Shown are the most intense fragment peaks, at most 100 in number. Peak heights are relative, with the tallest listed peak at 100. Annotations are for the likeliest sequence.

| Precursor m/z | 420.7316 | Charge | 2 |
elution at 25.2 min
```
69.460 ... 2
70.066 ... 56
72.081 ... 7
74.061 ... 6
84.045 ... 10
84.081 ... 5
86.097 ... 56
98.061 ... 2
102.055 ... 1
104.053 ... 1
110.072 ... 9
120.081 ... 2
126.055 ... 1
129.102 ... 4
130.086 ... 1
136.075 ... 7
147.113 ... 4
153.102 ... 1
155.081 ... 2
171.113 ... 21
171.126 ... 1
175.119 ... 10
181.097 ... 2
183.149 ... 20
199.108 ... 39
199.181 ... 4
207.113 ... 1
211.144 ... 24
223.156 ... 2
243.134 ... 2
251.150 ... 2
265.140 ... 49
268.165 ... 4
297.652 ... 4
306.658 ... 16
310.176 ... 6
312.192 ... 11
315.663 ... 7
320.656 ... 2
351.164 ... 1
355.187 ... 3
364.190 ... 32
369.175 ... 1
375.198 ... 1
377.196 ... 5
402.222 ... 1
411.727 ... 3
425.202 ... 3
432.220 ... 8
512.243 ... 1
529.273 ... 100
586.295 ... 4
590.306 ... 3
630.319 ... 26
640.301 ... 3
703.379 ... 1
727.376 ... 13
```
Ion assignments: y1 +R at 175.119; y3 +AE at 375.198; y4 +G at 432.220; y5 +P at 529.273; y5++ at 265.140; y6 +T at 630.319; y6++ at 315.663; y7 +P at 727.376; y7++ at 364.190; b2 +LP at 211.144; b3 +T at 312.192; y5-NH3 at 512.243; y6-H2O++ at 306.658; y7-H2O++ at 355.187; a2 at 183.149; precursor-H2O++ at 411.727; int PG at 155.081; int PT-CO at 171.113; int PT-H2O at 181.097; int PT at 199.108; imm P at 70.066; imm T at 74.061; imm E-H2O at 84.045; imm L/I at 86.097; imm E at 102.055
Top hit: LPTPGAER, probability 99%
Formula: C36H61N11O12; Share of listed intensity explained: 84%; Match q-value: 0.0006; Order taken from the database: A6-E7

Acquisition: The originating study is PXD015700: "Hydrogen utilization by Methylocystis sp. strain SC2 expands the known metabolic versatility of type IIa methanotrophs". The sample derives from Methylocystis hydrogenophila. Recorded for this sample: strain: SC2; material: cells. Protein cleavage by trypsin. Instrument = Q Exactive.